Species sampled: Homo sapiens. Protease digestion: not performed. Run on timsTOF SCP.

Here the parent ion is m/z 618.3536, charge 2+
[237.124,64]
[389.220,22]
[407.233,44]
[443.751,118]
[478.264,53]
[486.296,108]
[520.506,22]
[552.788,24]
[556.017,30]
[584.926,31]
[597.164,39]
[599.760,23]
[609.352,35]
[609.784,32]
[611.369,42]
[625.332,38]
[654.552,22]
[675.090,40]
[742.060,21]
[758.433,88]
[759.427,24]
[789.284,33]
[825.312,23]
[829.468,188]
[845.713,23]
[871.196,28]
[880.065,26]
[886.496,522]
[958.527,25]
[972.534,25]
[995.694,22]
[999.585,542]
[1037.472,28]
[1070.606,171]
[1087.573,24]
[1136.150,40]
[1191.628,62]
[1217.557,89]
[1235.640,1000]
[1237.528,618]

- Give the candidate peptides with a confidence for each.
  RNGGLIFAGLAF (99%)

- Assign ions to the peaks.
  237.124 [y2], 389.220 [y4-H2O], 407.233 [y4], 443.751 [b9++], 478.264 [y5], 609.352 [precursor-H2O++], 611.369 [b6], 625.332 [y6], 758.433 [b7], 759.427 [b7 M+1], 829.468 [b8], 886.496 [b9], 999.585 [b10], 1070.606 [b11]

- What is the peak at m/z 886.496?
  The ion at m/z 886.496 is b9, corresponding to the first 9 residues (RNGGLIFAG), charge 1+.

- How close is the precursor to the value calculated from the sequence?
  Error +8.4 ppm vs. calculated m/z 618.3484.

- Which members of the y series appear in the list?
  y2, y4, y5 and y6.